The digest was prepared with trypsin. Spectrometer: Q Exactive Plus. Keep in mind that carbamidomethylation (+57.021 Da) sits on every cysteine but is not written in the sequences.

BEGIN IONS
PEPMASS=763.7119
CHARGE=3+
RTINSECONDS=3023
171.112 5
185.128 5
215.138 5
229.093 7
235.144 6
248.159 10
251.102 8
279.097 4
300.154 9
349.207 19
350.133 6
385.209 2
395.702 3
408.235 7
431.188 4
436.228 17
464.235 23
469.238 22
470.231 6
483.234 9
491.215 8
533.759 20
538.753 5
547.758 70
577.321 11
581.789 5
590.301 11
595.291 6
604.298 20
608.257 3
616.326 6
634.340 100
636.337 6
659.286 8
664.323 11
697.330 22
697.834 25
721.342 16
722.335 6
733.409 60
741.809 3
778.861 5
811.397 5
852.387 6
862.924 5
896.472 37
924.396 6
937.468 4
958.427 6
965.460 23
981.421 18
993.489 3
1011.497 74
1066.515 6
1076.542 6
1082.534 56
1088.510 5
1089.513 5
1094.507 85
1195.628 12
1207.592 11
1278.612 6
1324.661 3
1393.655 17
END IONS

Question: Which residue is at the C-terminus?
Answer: Lysine, symbol K.

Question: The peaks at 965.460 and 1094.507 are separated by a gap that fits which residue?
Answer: They sit 129.047 apart, and that matches glutamate (E) (residue mass 129.043).

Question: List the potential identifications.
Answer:
#1 LGAGHPMGPFELADYVGLDTTK (99%)

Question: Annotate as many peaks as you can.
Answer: 171.112 b2; 185.128 int(LA); 248.159 y2; 251.102 int(DY-CO); 279.097 int(DY); 300.154 int(LAD); 349.207 y3; 350.133 int(ADY); 385.209 int(VGLD); 408.235 a5; 431.188 int(GPFE); 436.228 b5; 464.235 y4; 483.234 b10(2+); 538.753 b11-H2O(2+); 547.758 b11(2+); 577.321 y5; 595.291 b12-H2O(2+); 604.298 b12(2+); 616.326 y6-H2O; 634.340 y6; 659.286 int(PMGPFE); 664.323 b7; 697.330 b14(2+); 697.834 b14(2+) M+1; 721.342 b8; 733.409 y7; 778.861 b15(2+); 896.472 y8; 937.468 a10; 965.460 b10; 993.489 y9-H2O; 1011.497 y9; 1066.515 a11; 1082.534 y10; 1088.510 y21(2+); 1094.507 b11; 1195.628 y11; 1207.592 b12; 1324.661 y12; 1393.655 b14